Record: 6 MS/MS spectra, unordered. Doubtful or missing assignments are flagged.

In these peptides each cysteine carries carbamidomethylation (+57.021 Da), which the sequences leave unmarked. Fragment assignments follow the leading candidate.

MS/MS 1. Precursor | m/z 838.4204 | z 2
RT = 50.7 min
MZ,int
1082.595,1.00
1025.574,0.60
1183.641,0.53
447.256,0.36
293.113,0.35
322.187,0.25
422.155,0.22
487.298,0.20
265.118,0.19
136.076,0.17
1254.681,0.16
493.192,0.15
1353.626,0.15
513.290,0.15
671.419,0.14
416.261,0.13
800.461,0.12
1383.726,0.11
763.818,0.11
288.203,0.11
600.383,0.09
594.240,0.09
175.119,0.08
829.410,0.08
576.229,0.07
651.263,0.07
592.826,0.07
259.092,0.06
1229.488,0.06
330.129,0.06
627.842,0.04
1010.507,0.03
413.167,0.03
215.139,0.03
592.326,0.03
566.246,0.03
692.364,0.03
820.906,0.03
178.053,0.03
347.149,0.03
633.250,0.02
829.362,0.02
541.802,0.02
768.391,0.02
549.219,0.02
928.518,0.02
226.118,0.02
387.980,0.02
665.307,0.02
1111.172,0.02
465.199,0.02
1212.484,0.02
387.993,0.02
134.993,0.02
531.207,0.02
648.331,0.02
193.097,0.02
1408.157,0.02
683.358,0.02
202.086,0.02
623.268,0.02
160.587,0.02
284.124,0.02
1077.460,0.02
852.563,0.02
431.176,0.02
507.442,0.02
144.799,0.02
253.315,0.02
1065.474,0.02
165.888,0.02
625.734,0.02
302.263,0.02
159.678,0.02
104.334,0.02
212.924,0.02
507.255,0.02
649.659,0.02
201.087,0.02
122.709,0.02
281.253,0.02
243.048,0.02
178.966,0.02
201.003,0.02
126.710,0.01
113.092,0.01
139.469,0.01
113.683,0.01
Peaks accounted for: immonium Y = 136.076 | y1 = 175.119 | int EA = 201.087 | int PQ = 226.118 | int EE = 259.092 | a2 = 265.118 | y2 = 288.203 | b2 = 293.113 | int EEA = 330.129 | y3 = 416.261 | b3 = 422.155 | int EEAT = 431.176 | a4 = 465.199 | y4 = 487.298 | b4 = 493.192 | y9++ = 513.290 | y10++ = 541.802 | a5 = 566.246 | b5-H2O = 576.229 | y11++ = 592.326 | b5 = 594.240 | y5 = 600.383 | a6 = 623.268 | y12++ = 627.842 | b6-H2O = 633.250 | b6 = 651.263 | y6 = 671.419 | y13-H2O++ = 683.358 | y13++ = 692.364 | y7 = 800.461 | parent-H2O++ = 829.410 | y8 = 928.518 | y9 = 1025.574 | y10 = 1082.595 | y11 = 1183.641 | y12 = 1254.681 | y13 = 1383.726
What it could be:
#1 YEEATGPQEALAQLR	0.99
Modifications: none | Source protein: Myeloid zinc finger 1 (MZF1, P28698)

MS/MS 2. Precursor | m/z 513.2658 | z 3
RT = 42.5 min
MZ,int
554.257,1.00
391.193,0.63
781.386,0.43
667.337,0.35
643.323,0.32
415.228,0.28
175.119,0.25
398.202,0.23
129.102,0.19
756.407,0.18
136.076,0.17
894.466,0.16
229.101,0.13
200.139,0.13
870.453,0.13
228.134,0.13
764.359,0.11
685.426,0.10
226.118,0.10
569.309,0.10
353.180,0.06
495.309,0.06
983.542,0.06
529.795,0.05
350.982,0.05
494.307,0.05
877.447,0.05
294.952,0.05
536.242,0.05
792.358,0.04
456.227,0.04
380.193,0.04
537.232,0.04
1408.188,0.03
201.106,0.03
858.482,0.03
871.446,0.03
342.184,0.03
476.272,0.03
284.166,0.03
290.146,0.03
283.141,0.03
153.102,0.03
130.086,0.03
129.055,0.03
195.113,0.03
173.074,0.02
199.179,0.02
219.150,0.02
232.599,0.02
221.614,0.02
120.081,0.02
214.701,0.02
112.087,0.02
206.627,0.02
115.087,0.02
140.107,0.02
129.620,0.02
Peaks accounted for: immonium R-NH3 = 112.087 | immonium Y = 136.076 | y1 = 175.119 | int IN-CO = 200.139 | int PM-CO = 201.106 | int QP = 226.118 | int IN = 228.134 | int PM = 229.101 | int GQP = 283.141 | y2 = 290.146 | int PMI = 342.184 | y3 = 391.193 | b4-NH3 = 398.202 | b4 = 415.228 | int PMIN = 456.227 | y4-H2O = 536.242 | y4-NH3 = 537.232 | y4 = 554.257 | int PMINL = 569.309 | b6 = 643.323 | y5 = 667.337 | b7 = 756.407 | y6-NH3 = 764.359 | y6 = 781.386 | b8 = 870.453 | y7-NH3 = 877.447 | y7 = 894.466 | b9 = 983.542
What it could be:
#1 KTGQPMINLYTDR as its M+1 isotope	0.90
Modifications: none | Source protein: RNA-binding protein FUS (FUS, P35637)

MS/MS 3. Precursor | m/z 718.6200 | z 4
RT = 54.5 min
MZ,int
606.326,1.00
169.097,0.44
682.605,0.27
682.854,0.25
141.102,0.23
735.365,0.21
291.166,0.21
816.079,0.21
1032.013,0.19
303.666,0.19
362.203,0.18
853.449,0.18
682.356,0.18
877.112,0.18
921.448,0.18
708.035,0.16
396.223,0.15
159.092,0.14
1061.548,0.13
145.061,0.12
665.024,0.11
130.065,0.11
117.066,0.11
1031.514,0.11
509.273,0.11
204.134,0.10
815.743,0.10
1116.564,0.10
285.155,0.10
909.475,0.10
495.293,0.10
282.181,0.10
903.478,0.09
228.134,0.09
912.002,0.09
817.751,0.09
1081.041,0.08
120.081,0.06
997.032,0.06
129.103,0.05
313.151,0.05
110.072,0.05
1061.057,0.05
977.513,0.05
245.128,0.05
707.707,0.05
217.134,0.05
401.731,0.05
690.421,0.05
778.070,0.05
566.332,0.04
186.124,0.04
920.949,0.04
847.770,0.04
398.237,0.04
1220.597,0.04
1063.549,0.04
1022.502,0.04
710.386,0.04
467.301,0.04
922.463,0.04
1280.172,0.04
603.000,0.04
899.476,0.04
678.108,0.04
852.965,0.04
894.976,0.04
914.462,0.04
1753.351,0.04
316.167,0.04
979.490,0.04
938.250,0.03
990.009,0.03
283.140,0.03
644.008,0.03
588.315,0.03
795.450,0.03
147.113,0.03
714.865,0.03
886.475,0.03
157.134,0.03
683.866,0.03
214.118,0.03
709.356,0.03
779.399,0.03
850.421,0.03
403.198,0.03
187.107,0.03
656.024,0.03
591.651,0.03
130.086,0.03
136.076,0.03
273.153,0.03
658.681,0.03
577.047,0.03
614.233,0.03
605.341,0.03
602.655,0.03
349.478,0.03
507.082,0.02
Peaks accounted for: immonium H = 110.072 | a2 = 117.066 | immonium F = 120.081 | y1-H2O = 129.103 | y1-NH3 = 130.086 | int PA-CO = 141.102 | b2 = 145.061 | y1 = 147.113 | immonium W = 159.092 | int PA = 169.097 | y2-H2O = 186.124 | y2-NH3 = 187.107 | y2 = 204.134 | a3 = 214.118 | int PF-CO = 217.134 | int IN = 228.134 | int PF = 245.128 | y3-H2O = 273.153 | int PAI = 282.181 | a4 = 285.155 | y3 = 291.166 | y6++ = 303.666 | b4 = 313.151 | int PFA = 316.167 | y4 = 362.203 | int PAIN = 396.223 | int AINV = 398.237 | int PFAS = 403.198 | int PAINV = 495.293 | y5 = 509.273 | int PAINVA = 566.332 | y6-H2O = 588.315 | y6 = 606.326 | y25++++ = 682.356 | y25++++ iso1 = 682.605 | y25++++ iso2 = 682.854 | b8 = 710.386 | y7 = 735.365 | y22+++ = 815.743 | y22+++ iso1 = 816.079 | y23+++ = 853.449 | y24+++ = 877.112 | y25+++ = 909.475 | y8 = 921.448 | y9 = 1022.502 | y18++ = 1031.514 | y18++ iso1 = 1032.013 | y19++ = 1081.041 | y20++ = 1116.564
What it could be:
#1 GSPAINVAVHVFRKAADDTWEPFASGK as its M+1 isotope	0.90
Modifications: none | Source protein: Transthyretin (TTR, P02766)

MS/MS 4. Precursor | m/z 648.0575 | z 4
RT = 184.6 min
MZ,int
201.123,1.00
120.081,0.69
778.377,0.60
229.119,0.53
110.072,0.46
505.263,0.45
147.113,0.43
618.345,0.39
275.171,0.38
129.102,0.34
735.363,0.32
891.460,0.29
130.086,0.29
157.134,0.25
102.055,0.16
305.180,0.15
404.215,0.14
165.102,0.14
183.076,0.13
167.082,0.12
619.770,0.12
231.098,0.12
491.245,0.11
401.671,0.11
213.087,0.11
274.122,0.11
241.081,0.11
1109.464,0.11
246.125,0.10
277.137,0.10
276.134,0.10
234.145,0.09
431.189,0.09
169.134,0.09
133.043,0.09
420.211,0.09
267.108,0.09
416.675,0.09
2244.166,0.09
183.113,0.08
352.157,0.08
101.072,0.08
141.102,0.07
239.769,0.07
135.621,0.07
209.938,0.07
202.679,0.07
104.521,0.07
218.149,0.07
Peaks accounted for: immonium E = 102.055 | immonium H = 110.072 | y1-H2O = 129.102 | y1-NH3 = 130.086 | immonium C(cam) = 133.043 | y1 = 147.113 | a2 = 201.123 | int TE-H2O = 213.087 | y2 = 218.149 | b2 = 229.119 | int TE = 231.098 | int LC-CO = 246.125 | int EH = 267.108 | int LC = 274.122 | y3 = 275.171 | y4 = 404.215 | y5 = 505.263 | y6 = 618.345 | y7 = 778.377 | y8 = 891.460
What it could be:
#1 VEEEDDAEHVLALTM(ox)LCLTEGAK	0.90
Modifications: oxidation on M15 | Source protein: Nucleoplasmin-3 (NPM3, O75607)

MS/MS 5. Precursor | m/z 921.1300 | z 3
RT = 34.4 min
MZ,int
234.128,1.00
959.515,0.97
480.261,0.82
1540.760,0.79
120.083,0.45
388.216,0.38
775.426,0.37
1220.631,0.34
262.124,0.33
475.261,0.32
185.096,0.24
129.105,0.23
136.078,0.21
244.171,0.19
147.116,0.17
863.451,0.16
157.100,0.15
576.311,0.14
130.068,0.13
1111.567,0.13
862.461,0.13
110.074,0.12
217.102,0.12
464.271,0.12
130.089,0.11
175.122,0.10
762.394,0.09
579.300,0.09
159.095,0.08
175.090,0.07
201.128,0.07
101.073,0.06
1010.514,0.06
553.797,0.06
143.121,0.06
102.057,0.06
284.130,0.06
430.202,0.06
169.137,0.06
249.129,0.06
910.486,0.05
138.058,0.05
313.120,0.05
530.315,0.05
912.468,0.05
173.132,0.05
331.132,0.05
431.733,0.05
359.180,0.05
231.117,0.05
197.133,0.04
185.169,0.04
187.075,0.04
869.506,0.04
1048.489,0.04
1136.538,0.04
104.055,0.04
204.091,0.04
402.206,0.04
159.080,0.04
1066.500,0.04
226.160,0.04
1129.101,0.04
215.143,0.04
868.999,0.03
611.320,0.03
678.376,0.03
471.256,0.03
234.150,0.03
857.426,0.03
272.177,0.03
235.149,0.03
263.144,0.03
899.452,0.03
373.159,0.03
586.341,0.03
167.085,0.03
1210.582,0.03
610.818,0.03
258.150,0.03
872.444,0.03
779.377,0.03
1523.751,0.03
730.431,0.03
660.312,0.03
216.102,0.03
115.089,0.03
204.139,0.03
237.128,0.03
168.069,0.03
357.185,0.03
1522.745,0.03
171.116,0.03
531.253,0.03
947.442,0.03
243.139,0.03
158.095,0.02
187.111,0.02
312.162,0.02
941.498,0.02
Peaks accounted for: immonium E = 102.057 | immonium F = 120.083 | y1-NH3 = 158.095 | immonium W = 159.095 | y1 = 175.122 | y7++ = 388.216 | y8++ = 431.733 | y4 = 464.271 | y9-H2O++ = 471.256 | y9++ = 480.261 | y10++ = 553.797 | y5 = 579.300 | y11++ = 610.818 | y11++ iso1 = 611.320 | y6 = 678.376 | y7 = 775.426 | y8 = 862.461 | y15++ = 910.486 | y9-H2O = 941.498 | y9 = 959.515 | y11 = 1220.631
What it could be:
#1 (ac)-WDRELISERWKNFPSPVDAAFR	0.90
Modifications: acetylation on the N-terminus | Source protein: Hemopexin (HPX, P02790)

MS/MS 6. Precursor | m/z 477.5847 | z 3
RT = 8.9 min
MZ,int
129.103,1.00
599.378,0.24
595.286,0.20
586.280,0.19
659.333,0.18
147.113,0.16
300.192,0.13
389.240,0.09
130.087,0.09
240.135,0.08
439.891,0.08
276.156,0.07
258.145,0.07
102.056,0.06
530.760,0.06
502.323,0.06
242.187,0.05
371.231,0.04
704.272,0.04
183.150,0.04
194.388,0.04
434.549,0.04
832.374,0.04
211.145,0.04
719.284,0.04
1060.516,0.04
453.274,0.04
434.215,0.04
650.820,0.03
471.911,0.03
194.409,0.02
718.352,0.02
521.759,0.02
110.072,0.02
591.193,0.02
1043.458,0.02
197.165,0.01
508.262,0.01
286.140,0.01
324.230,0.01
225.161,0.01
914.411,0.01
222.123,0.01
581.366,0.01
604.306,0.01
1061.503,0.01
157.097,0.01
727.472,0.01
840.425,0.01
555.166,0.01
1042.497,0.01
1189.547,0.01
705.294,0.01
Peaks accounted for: immonium E = 102.056 | y1-H2O = 129.103 | y1-NH3 = 130.087 | y1 = 147.113 | b2-NH3 = 225.161 | b2 = 242.187 | y2-H2O = 258.145 | y2 = 276.156 | b3 = 371.231 | y11+++ = 439.891 | parent-NH3+++ = 471.911 | y9-H2O++ = 521.759 | y9++ = 530.760 | y10-H2O++ = 586.280 | y10++ = 595.286 | y11-NH3++ = 650.820 | y11++ = 659.333 | y9-H2O = 1042.497 | y9 = 1060.516 | y10 = 1189.547
What it could be:
#1 LKELN(deam)NNEKAEK	0.40
#2 LKELNN(deam)NEKAEK	0.25
#3 LKELNNN(deam)EKAEK	0.25
Source protein: Kinesin-like protein KIF16B (KIF16B, Q96L93)

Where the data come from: The sample was sourced from Homo sapiens. Digestion enzyme: trypsin. The fragments were produced by HCD.